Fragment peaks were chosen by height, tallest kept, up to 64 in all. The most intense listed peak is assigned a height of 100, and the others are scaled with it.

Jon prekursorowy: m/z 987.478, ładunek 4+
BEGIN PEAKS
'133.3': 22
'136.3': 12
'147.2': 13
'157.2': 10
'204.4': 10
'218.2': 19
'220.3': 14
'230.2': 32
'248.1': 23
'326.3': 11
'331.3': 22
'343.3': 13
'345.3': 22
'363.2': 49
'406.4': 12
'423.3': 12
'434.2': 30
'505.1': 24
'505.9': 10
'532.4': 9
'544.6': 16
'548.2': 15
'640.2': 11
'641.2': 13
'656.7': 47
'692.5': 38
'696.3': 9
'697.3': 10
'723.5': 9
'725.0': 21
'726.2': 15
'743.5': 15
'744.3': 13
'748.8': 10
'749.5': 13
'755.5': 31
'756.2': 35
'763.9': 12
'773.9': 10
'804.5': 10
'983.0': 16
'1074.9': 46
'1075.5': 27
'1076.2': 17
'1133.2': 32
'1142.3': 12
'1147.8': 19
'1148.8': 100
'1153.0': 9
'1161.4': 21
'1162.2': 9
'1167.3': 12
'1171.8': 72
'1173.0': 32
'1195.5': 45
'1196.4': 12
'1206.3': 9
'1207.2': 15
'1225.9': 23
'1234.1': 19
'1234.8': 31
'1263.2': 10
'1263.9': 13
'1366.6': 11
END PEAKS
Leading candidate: C(+57.02)SDAAGYPHATHDLEGPPLDAYSIQGQHTISPLDLAK picked at isotope +1
Conf.: 85%
Matched intensity: 46%
Cleavages seen: 15 of 36
Protein's organism: Mus musculus
Neutral mass: 3945.883 Da (M+1 peak)
Fragment assignments: 147.2 [y1]; 218.2 [y2]; 331.3 [y3]; 656.7 [y6]; 743.5 [y7]; 548.2 [y10^2]; 723.5 [y20^3]; 755.5 [y21^3]; 1225.9 [y23^2]; 1074.9 [y30^3]; 1171.8 [y33^3]; 1195.5 [y34^3]; 248.1 [b2]; 363.2 [b3]; 434.2 [b4]; 505.1 [b5]; 692.5 [b13^2]; 748.8 [b14^2]; 230.2 [b2-H2O]; 220.3 [a2]; 697.3 [a7]; 983.0 [precursor-H2O^4]; 136.3 [Y immonium]

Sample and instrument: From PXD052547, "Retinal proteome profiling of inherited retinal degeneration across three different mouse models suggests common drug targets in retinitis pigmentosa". The sample was sourced from Mus musculus. Recorded for this sample: material: retina; genotype: RhoP23H/WT heterozygous; health: retinitis pigmentosa model (autosomal dominant). The peptides result from digestion with trypsin. Which instrument and fragmentation? Orbitrap Fusion Lumos and HCD. The fragment scans are low resolution (about ±0.5 m/z).